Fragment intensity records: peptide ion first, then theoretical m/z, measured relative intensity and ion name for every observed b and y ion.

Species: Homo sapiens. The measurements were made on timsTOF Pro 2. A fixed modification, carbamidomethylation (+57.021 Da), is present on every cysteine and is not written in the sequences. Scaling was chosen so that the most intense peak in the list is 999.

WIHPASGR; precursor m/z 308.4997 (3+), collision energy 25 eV
232.140 (90) <y2+>
244.135 (99) <y5++>
319.172 (18) <y3+>
390.210 (471) <y4+>
437.230 (91) <b3+>
487.262 (999) <y5+>
624.321 (168) <y6+>

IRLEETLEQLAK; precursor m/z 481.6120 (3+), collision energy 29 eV
218.150 (450) <y2+>
270.192 (332) <b2+>
331.234 (601) <y3+>
371.708 (465) <b6++>
383.277 (150) <b3+>
459.293 (269) <y4+>
512.319 (999) <b4+>
588.335 (929) <y5+>
613.343 (297) <b10++>
641.362 (632) <b5+>
665.372 (164) <y11++>
701.419 (346) <y6+>
742.409 (503) <b6+>
802.467 (217) <y7+>
855.493 (220) <b7+>
931.509 (150) <y8+>
984.536 (283) <b8+>
1112.595 (143) <b9+>

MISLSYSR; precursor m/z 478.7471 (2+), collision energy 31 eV
245.132 (73) <b2+>
262.151 (54) <y2+>
332.164 (56) <b3+>
425.214 (57) <y3+>
512.246 (300) <y4+>
532.280 (44) <b5+>
625.330 (150) <y5+>
695.343 (43) <b6+>
712.362 (999) <y6+>
825.446 (133) <y7+>

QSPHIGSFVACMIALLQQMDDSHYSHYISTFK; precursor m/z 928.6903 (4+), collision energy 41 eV
427.711 (385) <b8++>
450.210 (245) <b4+>
592.779 (268) <b11++>
595.345 (155) <y5+>
620.315 (309) <b6+>
658.300 (336) <b12++>
685.330 (34) <y11++>
714.842 (565) <b13++>
742.844 (166) <y12++>
750.360 (698) <b14++>
758.408 (336) <y6+>
800.357 (264) <y13++>
806.902 (430) <b15++>
854.416 (354) <b8+>
863.444 (999) <b16++>
865.878 (411) <y14++>
927.474 (362) <b17++>
929.907 (633) <y15++>
953.484 (275) <b9+>
982.499 (158) <y8+>
991.503 (192) <b18++>
993.936 (241) <y16++>
1024.521 (181) <b10+>
1050.478 (320) <y17++>
1107.020 (328) <y18++>
1142.539 (464) <y19++>
1145.563 (430) <y9+>
1184.552 (290) <b11+>
1199.081 (554) <y20++>
1264.601 (211) <y21++>
1315.592 (158) <b12+>
1369.654 (196) <y11+>
1380.135 (249) <y23++>

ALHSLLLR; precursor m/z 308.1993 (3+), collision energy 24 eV
288.203 (317) <y2+>
322.187 (259) <b3+>
369.735 (441) <y6++>
401.287 (787) <y3+>
409.219 (314) <b4+>
514.371 (999) <y4+>
522.303 (372) <b5+>
601.403 (850) <y5+>
635.388 (230) <b6+>
738.462 (222) <y6+>

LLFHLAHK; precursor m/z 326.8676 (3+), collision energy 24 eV
284.172 (319) <y2+>
303.180 (999) <y5++>
355.209 (458) <y3+>
468.293 (281) <y4+>
511.303 (248) <b4+>
605.352 (315) <y5+>
752.420 (399) <y6+>

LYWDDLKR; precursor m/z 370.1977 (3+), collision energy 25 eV
303.214 (176) <y2+>
416.298 (213) <y3+>
416.719 (164) <y6++>
498.251 (119) <y7++>
531.325 (322) <y4+>
578.261 (119) <b4+>
646.352 (999) <y5+>
832.431 (549) <y6+>

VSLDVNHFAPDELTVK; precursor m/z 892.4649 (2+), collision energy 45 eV
300.192 (468) <b3+>
415.219 (383) <b4+>
460.313 (333) <y4+>
514.287 (347) <b5+>
589.356 (475) <y5+>
628.330 (652) <b6+>
765.389 (553) <b7+>
801.435 (602) <y7+>
872.472 (999) <y8+>
912.457 (765) <b8+>
983.495 (559) <b9+>
1019.541 (326) <y9+>
1156.600 (354) <y10+>
1195.574 (319) <b11+>
1324.617 (432) <b12+>
1538.749 (64) <b14+>

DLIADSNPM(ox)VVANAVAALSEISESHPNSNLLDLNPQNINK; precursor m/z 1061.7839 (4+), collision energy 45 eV
413.239 (848) <b4+>
713.394 (900) <y6+>
729.341 (726) <b7+>
940.521 (325) <y8+>
959.492 (598) <y17++>
1055.548 (711) <y9+>
1072.498 (204) <b10+>
1124.072 (401) <y20++>
1168.632 (379) <y10+>
1171.566 (348) <b11+>
1232.109 (424) <y22++>
1242.604 (340) <b12+>
1276.121 (568) <b25++>
1288.651 (726) <y23++>
1324.170 (704) <y24++>
1359.688 (795) <y25++>
1409.223 (999) <y26++>
1482.206 (583) <b29++>

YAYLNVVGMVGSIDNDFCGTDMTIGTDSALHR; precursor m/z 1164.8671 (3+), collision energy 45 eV
398.171 (481) <b3+>
428.717 (999) <y8++>
511.255 (703) <b4+>
583.331 (703) <y5+>
601.303 (644) <y11++>
625.298 (74) <b5+>
698.358 (451) <y6+>
724.366 (466) <b6+>
737.851 (984) <y14++>
823.435 (377) <b7+>
856.427 (548) <y8+>
880.456 (555) <b8+>
891.401 (614) <y16++>
1005.936 (614) <y18++>
1011.497 (770) <b9+>
1070.559 (599) <y10+>
1110.565 (200) <b10+>
1119.991 (755) <y20++>
1163.507 (577) <y21++>
1167.587 (896) <b11+>
1192.018 (644) <y22++>
1201.599 (178) <y11+>
1241.552 (414) <y23++>
1307.073 (955) <y24++>
1335.583 (274) <y25++>
1385.117 (621) <y26++>
1417.674 (451) <y13+>
1434.652 (733) <y27++>
1548.215 (459) <y29++>

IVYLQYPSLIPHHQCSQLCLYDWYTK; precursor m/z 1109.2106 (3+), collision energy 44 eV
376.223 (999) <b3+>
489.307 (812) <b4+>
617.366 (900) <b5+>
780.429 (878) <b6+>
781.430 (395) <b13++>
882.890 (823) <y13++>
964.514 (922) <b8+>
1068.475 (637) <y16++>
1077.598 (648) <b9+>
1190.682 (373) <b10+>
1226.119 (746) <b20++>
1273.601 (483) <y20++>
1355.133 (736) <y21++>
1419.162 (450) <y22++>
1476.683 (659) <y11+>

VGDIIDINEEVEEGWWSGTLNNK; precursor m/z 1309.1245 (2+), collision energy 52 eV
375.199 (999) <y3+>
385.208 (508) <b4+>
488.283 (749) <y4+>
498.292 (589) <b5+>
613.319 (758) <b6+>
646.352 (580) <y6+>
726.403 (928) <b7+>
733.384 (767) <y7+>
840.446 (562) <b8+>
919.463 (562) <y8+>
969.489 (624) <b9+>
1098.531 (508) <b10+>
1162.564 (80) <y10+>
1197.600 (80) <b11+>
1291.607 (589) <y11+>
1326.642 (250) <b12+>
1420.649 (553) <y12+>
1648.760 (464) <y14+>

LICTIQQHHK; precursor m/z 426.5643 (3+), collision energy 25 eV
284.172 (605) <y2+>
387.206 (587) <b3+>
395.720 (666) <y6++>
421.231 (236) <y3+>
488.254 (260) <b4+>
526.259 (630) <y8++>
549.289 (484) <y4+>
582.801 (999) <y9++>
677.348 (569) <y5+>
790.432 (327) <y6+>
891.480 (406) <y7+>